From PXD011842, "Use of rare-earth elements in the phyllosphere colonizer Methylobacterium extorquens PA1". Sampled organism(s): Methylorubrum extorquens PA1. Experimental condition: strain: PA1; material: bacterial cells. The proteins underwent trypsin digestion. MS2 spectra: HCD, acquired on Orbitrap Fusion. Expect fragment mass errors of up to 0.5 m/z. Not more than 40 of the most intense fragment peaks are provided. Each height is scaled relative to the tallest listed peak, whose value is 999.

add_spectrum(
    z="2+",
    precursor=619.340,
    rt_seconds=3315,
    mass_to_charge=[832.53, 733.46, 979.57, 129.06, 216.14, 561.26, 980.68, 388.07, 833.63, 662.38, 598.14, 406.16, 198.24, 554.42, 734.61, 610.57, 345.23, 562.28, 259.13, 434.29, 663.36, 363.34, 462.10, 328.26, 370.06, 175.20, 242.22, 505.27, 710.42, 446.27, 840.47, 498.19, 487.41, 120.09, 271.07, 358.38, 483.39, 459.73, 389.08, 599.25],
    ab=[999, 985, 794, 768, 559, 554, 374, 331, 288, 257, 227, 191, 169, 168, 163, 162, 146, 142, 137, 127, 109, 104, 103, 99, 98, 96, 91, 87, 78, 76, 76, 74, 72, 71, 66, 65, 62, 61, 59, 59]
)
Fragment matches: 175.20 y1; 561.26 y5; 662.38 y6; 733.46 y7; 832.53 y8; 979.57 y9; 554.42 y10++; 259.13 b2; 406.16 b3; 505.27 b4; 446.27 y4-H2O; 358.38 y7-H2O++; 242.22 b2-NH3; 487.41 b4-H2O; 388.07 b7++ or b3-H2O; 610.57 parent-H2O++; 120.09 imm(F); 562.28 y5 M+1; 663.36 y6 M+1; 734.61 y7 M+1; 833.63 y8 M+1; 980.68 y9 M+1
Hits:
  (+43.01)-SKFVATPFAAR | low
  SK(+43.01)FVATPFAAR | very low
Localization is not certain.